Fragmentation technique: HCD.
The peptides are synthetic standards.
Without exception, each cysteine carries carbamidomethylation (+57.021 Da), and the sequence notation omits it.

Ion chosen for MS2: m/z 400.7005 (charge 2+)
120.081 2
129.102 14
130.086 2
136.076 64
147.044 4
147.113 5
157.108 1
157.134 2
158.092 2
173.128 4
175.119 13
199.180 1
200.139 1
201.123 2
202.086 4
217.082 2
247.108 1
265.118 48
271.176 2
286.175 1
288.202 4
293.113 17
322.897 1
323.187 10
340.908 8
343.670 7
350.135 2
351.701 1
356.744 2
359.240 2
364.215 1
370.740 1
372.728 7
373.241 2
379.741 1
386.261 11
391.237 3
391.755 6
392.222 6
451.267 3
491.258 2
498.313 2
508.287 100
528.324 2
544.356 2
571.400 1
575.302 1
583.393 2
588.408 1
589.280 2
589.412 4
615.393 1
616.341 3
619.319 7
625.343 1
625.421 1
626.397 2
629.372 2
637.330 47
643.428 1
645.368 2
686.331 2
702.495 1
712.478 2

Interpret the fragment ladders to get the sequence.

The 2+ precursor ion, m/z 400.7005, has neutral mass 799.386 Da.

Stepping through the y ions from the C-terminus, beginning from water plus a proton (19.018):
y1 175.119: +156.101 = R
y2 288.202: +113.083 = L/I
y3 451.267: +163.065 = Y
y4 508.287: +57.020 = G
y5 637.330: +129.043 = E
Going from the last y ion to the whole peptide (MH+): 163.06 = Y

The b ladder begins at 1.007 (a proton) and is read from the N-terminus:
b2 293.113: +292.106 = a gap consistent with E + Y
b3 350.135: +57.022 = G
The last b ion falls 432.25 short of MH+ minus water, which corresponds to a gap (residues unknown)

Match: YEGYLR, calculated mass 799.386 Da. The masses do not tell L from I, so that choice is not read from the ladders.

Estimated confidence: 98%
Assigned peaks: 175.119 is y1 +R, 288.202 is y2 +L, 451.267 is y3 +Y, 508.287 is y4 +G, 637.330 is y5 +E, 293.113 is b2 +YE, 350.135 is b3 +G, 157.108 is y1-H2O, 158.092 is y1-NH3, 271.176 is y2-NH3, 491.258 is y4-NH3, 619.319 is y5-H2O, 265.118 is a2, 136.076 is immonium Y